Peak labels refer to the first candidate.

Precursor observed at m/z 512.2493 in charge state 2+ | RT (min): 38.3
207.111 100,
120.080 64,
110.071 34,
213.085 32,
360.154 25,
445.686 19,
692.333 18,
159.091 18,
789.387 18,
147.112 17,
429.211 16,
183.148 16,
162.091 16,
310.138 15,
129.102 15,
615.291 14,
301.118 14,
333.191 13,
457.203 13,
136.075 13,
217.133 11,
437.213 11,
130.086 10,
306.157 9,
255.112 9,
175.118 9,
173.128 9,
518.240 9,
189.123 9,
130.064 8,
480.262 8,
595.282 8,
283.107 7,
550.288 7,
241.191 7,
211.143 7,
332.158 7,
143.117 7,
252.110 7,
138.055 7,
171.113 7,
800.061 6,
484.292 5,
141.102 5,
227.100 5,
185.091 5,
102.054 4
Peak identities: y(1) +K = 147.112; y(2) +W = 333.191; y(3) +F = 480.262; y(4) +D = 595.282; y(5) +P = 692.333; y(6) +P = 789.387; b(3) +SFP = 332.158; b(4) +P = 429.211; y(1)-18 = 129.102; y(1)-17 = 130.086; a(2) = 207.111; int PD-28 = 185.091; int PD = 213.085; int PPD = 310.138; int PDF = 360.154; int FPPD = 457.203; immonium F = 120.080; immonium W = 159.091
Leading candidate: SFPPDFWK
Estimated probability: 0.99
PTMs: none | Molecular formula: C52H66N10O12 | Precursor error: -2.1 ppm | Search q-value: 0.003 | Cleavage: one end was not made by the enzyme

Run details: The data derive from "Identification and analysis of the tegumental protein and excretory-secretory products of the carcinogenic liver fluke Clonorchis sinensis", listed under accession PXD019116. Organisms in this study: Rattus norvegicus and Clonorchis sinensis. The sample: time: adult stage. enzyme=trypsin. Spectrometer: LTQ Orbitrap Elite.